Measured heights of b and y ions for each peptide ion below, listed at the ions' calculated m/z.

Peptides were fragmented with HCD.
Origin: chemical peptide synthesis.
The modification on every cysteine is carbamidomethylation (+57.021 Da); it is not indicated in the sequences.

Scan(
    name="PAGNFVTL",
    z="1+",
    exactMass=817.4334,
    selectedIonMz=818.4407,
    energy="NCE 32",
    mz=[169.097, 226.119, 233.150, 332.218, 340.162, 487.230, 586.298, 687.346],
    y=[20, 24, 7, 2, 95, 100, 41, 11],
    label=["b2", "b3", "y2", "y3", "b4", "b5", "b6", "b7"]
)

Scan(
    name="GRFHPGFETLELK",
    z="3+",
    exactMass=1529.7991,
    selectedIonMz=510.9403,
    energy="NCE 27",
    mz=[147.113, 249.632, 260.197, 298.159, 326.669, 361.198, 389.239, 400.204, 464.725, 498.257, 502.324, 515.249, 517.282, 571.791, 603.371, 636.312, 652.331, 692.854, 732.414, 799.400, 879.482, 936.504, 1033.556, 1271.617],
    y=[13, 7, 27, 2, 14, 1, 2, 5, 10, 96, 2, 16, 100, 9, 7, 48, 1, 6, 9, 1, 10, 13, 4, 2],
    label=["y1", "b4++", "y2", "b5++", "b6++", "b3", "y3", "b7++", "b8++", "b4", "y4", "b9++", "y9++", "b10++", "y5", "b11++", "b6", "b12++", "y6", "b7", "y7", "y8", "y9", "b11"]
)

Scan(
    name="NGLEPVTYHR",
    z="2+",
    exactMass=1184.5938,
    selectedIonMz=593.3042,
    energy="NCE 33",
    mz=[172.072, 175.119, 285.156, 312.178, 386.709, 414.198, 475.241, 576.289, 675.357, 772.410, 901.453, 1014.537],
    y=[23, 8, 34, 4, 13, 5, 4, 12, 5, 100, 29, 3],
    label=["b2", "y1", "b3", "y2", "y6++", "b4", "y3", "y4", "y5", "y6", "y7", "y8"]
)

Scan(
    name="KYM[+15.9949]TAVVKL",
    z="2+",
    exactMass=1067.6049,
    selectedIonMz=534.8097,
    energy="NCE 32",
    mz=[132.102, 260.197, 292.166, 306.147, 359.265, 439.201, 529.371, 540.249, 611.286, 630.419, 710.354, 777.454, 809.423, 937.518, 940.517],
    y=[6, 88, 6, 3, 15, 6, 3, 6, 26, 6, 88, 12, 100, 3, 15],
    label=["y1", "y2", "b2", "b5++", "y3", "b3", "y5", "b4", "b5", "y6", "b6", "y7", "b7", "b8", "y8"]
)

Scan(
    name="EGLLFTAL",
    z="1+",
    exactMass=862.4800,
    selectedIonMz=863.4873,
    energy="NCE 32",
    mz=[132.102, 187.071, 203.139, 300.155, 304.187, 413.239, 451.255, 560.308, 661.356],
    y=[5, 23, 17, 100, 5, 20, 10, 8, 5],
    label=["y1", "b2", "y2", "b3", "y3", "b4", "y4", "b5", "b6"]
)

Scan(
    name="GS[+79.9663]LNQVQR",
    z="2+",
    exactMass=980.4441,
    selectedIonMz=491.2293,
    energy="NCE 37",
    mz=[175.119, 303.178, 402.246, 530.305, 644.347, 757.432],
    y=[33, 27, 33, 40, 100, 4],
    label=["y1", "y2", "y3", "y4", "y5", "y6"]
)

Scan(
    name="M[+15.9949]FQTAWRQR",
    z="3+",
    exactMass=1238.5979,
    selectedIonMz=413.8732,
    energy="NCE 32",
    mz=[175.119, 295.111, 303.178, 323.183, 358.701, 409.225, 473.254, 546.789],
    y=[100, 4, 16, 24, 35, 83, 82, 57],
    label=["y1", "b2", "y2", "y4++", "y5++", "y6++", "y7++", "y8++"]
)

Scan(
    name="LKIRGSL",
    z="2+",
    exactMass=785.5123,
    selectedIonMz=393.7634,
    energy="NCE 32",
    mz=[132.102, 242.186, 328.216, 337.221, 432.257, 545.341, 655.425, 673.436],
    y=[6, 3, 2, 23, 23, 100, 3, 48],
    label=["y1", "b2", "b6++", "y6++", "y4", "y5", "b6", "y6"]
)

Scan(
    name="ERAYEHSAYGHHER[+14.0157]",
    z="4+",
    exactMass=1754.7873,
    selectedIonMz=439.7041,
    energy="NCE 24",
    mz=[189.135, 228.122, 286.151, 296.651, 318.177, 325.162, 369.841, 393.680, 406.694, 434.527, 437.196, 442.212, 455.236, 472.715, 480.213, 485.728, 490.888, 520.251, 523.227, 554.246, 582.757, 592.295, 649.294, 651.286, 812.380, 1164.507],
    y=[7, 73, 1, 8, 19, 5, 36, 45, 19, 16, 20, 33, 32, 8, 6, 100, 6, 14, 6, 17, 21, 3, 53, 25, 2, 7],
    label=["y1", "y3++", "b2", "y4++", "y2", "y5++", "y9+++", "b6++", "y6++", "b11+++", "b7++", "y7++", "y3", "b8++", "b12+++", "y8++", "y12+++", "b4", "b13+++", "b9++", "b10++", "y4", "b5", "b11++", "y6", "b10"]
)

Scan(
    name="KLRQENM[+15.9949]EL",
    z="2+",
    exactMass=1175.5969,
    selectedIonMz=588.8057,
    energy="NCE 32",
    mz=[132.102, 242.186, 385.219, 398.287, 408.180, 458.737, 523.258, 526.346, 655.389, 769.432, 916.467, 935.425, 1048.509],
    y=[17, 6, 18, 13, 8, 55, 100, 8, 31, 54, 18, 23, 29],
    label=["y1", "b2", "b6++", "b3", "y3", "b7++", "b8++", "b4", "b5", "b6", "b7", "y7", "y8"]
)

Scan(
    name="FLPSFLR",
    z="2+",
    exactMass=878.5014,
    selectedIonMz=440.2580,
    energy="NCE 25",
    mz=[261.160, 310.182, 366.724, 435.271, 522.303, 619.356],
    y=[16, 100, 1, 3, 7, 92],
    label=["b2", "y5++", "y6++", "y3", "y4", "y5"]
)

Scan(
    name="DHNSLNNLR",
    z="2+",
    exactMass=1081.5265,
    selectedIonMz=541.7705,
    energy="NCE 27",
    mz=[175.119, 253.093, 288.203, 367.136, 402.246, 454.168, 484.257, 516.289, 567.252, 629.373, 681.295, 716.405, 795.338, 830.448, 908.422],
    y=[6, 100, 3, 19, 4, 8, 41, 14, 3, 14, 2, 43, 2, 95, 2],
    label=["y1", "b2", "y2", "b3", "y3", "b4", "y8++", "y4", "b5", "y5", "b6", "y6", "b7", "y7", "b8"]
)

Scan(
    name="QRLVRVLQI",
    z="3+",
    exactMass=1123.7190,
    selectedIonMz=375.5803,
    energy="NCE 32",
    mz=[132.102, 285.167, 327.214, 376.748, 398.251, 433.290, 497.319, 653.421, 752.489, 865.573],
    y=[25, 6, 100, 50, 4, 68, 65, 2, 2, 5],
    label=["y1", "b2", "b5++", "b6++", "b3", "b7++", "b4", "b5", "b6", "b7"]
)